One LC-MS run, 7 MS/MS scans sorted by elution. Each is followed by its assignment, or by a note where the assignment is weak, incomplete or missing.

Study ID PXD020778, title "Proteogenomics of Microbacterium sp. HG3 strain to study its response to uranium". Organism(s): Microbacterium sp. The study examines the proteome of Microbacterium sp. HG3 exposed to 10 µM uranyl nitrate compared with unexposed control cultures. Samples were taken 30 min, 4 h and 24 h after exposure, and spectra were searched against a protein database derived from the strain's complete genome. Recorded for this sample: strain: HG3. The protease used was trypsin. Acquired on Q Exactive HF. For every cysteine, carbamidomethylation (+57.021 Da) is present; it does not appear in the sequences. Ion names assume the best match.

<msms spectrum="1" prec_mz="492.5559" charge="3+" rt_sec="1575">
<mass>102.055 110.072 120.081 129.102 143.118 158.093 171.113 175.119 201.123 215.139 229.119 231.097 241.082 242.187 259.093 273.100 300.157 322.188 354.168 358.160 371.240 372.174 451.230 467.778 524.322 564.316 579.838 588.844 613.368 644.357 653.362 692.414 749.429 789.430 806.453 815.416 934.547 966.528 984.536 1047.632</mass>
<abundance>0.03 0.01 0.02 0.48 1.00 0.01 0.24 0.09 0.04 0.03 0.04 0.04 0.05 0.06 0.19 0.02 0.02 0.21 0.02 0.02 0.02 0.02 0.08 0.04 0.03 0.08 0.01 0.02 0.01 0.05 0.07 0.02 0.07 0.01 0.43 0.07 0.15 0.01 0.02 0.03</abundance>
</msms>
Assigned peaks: no assignments
Best match: no peptide assigned
Observed mass: 1474.646 Da
Some peaks fit a peptide that may have been co-isolated: AVEEIKGGKIEFR, 3+, precursor 492.61. Ions: b2 171.113, y1 175.119, b3 300.157, y2 322.188, y3 451.230, y4 564.316, y5 692.414, y6 749.429, y7 806.453, y8 934.547, y9 1047.632

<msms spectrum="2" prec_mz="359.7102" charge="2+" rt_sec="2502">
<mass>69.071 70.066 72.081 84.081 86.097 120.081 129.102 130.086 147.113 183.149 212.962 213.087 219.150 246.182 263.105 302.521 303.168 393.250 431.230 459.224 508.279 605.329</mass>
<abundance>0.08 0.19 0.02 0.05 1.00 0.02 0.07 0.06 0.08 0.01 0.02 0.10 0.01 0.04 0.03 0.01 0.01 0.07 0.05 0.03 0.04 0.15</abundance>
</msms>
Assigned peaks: no assignments
Best match: no reliable match
Observed mass: 717.406 Da

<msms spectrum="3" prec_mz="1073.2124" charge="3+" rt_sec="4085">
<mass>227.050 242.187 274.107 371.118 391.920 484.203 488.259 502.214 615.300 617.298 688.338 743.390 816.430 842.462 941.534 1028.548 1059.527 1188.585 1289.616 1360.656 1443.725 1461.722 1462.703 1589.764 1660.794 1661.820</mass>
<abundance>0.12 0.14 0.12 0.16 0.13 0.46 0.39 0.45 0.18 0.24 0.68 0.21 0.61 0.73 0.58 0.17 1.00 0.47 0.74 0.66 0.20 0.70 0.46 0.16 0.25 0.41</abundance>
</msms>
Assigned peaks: no assignments
Best match: no confident match
Observed mass: 3216.615 Da
Some peaks fit a peptide that may have been co-isolated: IDDGTLKVVSGQTEIAQTATEGWKAENAQR, 3+, precursor 1072.88. Ions: y4 488.259, b5 502.214, b6 615.300, y5 617.298, y6 688.338, b7 743.390, y7 816.430, b8 842.462, b9 941.534, y9 1059.527, y11 1289.616, y12 1360.656, b14 1443.725, y14 1589.764, y15 1660.794

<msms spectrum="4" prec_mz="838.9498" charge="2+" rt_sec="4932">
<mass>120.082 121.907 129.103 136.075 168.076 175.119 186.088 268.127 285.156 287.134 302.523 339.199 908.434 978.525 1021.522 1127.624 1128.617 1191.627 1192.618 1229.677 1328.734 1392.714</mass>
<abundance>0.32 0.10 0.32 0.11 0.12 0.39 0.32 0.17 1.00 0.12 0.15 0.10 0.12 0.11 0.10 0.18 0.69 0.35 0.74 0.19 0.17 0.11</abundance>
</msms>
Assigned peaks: no assignments
Best match: no reliable match
Observed mass: 1675.885 Da

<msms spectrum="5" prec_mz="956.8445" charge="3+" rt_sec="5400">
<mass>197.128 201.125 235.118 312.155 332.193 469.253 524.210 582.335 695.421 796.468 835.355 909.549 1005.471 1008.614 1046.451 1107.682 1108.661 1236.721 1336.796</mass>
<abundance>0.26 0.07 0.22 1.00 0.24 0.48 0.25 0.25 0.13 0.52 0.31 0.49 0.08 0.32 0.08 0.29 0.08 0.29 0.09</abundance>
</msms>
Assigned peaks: no assignments
Best match: unassigned
Observed mass: 2867.512 Da

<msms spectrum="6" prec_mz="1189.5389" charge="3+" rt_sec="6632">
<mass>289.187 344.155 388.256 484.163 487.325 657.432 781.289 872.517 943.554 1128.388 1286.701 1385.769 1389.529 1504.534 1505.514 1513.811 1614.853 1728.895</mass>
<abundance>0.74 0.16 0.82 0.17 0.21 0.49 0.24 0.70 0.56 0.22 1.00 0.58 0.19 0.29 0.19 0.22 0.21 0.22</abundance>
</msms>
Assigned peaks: no assignments
Best match: no confident match
Observed mass: 3565.595 Da
Some peaks fit a peptide that may have been co-isolated: GCEHPAEAM[+15.9949]EFNDWFNTQVDDLASQGLVVAAK, 3+, precursor 1189.21. Ions: y3 289.187, y4 388.256, b4 484.163, y5 487.325, y7 657.432, b7 781.289, y9 872.517, y10 943.554, y13 1286.701, y14 1385.769, b12 1389.529

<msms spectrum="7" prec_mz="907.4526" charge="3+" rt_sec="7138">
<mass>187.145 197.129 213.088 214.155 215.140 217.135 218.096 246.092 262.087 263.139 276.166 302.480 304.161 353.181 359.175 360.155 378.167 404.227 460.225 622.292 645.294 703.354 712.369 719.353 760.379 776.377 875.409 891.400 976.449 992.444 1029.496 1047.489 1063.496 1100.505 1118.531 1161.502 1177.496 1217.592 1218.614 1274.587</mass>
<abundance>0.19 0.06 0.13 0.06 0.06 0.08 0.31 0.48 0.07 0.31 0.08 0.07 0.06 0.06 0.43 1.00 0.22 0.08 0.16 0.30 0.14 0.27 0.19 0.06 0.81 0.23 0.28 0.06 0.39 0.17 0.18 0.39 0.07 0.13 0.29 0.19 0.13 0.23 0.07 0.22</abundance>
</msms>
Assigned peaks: no assignments
Best match: no peptide assigned
Observed mass: 2719.336 Da
Some peaks fit a peptide that may have been co-isolated: NMITGAAQM[+15.9949]DGAILVVAATDGPMAQTR, 3+, precursor 907.11. Ions: b2 246.092, y2 276.166, b3 359.175, y3 404.227, b4 460.225, y6 703.354, y7 760.379, y8 875.409, y9 976.449, y10 1047.489, y11 1118.531, b12 1177.496, y12 1217.592